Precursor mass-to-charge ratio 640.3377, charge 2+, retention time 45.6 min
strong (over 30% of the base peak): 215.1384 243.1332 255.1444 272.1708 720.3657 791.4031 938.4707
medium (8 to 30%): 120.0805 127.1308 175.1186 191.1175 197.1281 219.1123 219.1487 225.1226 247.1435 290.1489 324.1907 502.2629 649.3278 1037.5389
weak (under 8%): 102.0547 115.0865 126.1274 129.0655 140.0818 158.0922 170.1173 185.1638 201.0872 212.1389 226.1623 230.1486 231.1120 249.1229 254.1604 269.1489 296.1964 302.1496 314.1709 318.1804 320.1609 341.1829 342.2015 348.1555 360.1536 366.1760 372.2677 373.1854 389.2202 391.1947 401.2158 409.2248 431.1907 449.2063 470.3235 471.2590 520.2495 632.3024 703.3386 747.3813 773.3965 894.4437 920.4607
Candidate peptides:
* ELVFAAFTEPR [0.99]
Modifications: none
Calculated mass: 1278.6608 Da
Share of listed intensity explained: 87%
Cleavages seen: 9 of 10
From protein: SRPBCC domain-containing protein (KCV87_25035, A0AA45L3E4)
Location: 52-62
Protein's organism: Actinosynnema pretiosum
Measured neutral mass: 1278.661 Da
Fragment ions:
a2 215.1384
y2 272.1708
y8 938.4707
b2 243.1332
y7 791.4031
y6 720.3657
y2-NH3 255.1444
imm F 120.0805
y9 1037.5389
y5 649.3278
internal-FA 219.1123
y4 502.2629
b2-H2O 225.1226
internal-VF-CO 219.1487
internal-FAA 290.1489
y1 175.1186
b3-H2O 324.1907
internal-VF 247.1435
internal-FA-CO 191.1175
b3 342.2015
internal-VFA 318.1804
b4-H2O 471.2590
internal-AFT-H2O 302.1496
y1-NH3 158.0922
y3 401.2158
internal-AFT 320.1609
a1 102.0547
y8-H2O 920.4607
internal-FT-H2O 231.1120
y2-H2O 254.1604
internal-FT 249.1229
internal-AAFT 391.1947
y6-NH3 703.3386
internal-VFAA 389.2202
y7-H2O 773.3965
y5-NH3 632.3024

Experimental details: Sample: Actinosynnema pretiosum. The study asks which proteins of the ansamitocin P-3 (AP-3) producer Actinosynnema pretiosum bind its own product. Cell lysates were photo-crosslinked with an AP-3-derived diazirine-alkyne probe (QG-YNE) or a control probe lacking AP-3 (dead-YNE), enriched on streptavidin, and compared by TMT 2-plex in three assays with different UV exposure times. Conditions of this sample: strain: ATCC 31280; material: mycelium cell lysate; genotype: wild type; extract: photoaffinity probe pull-down, streptavidin enrichment; tmt mix: dead-YNE control probe (126) and QG-YNE AP-3 probe (127). Enzyme: trypsin. Mass spectrometer: Orbitrap Fusion Lumos. Fragmentation method: HCD.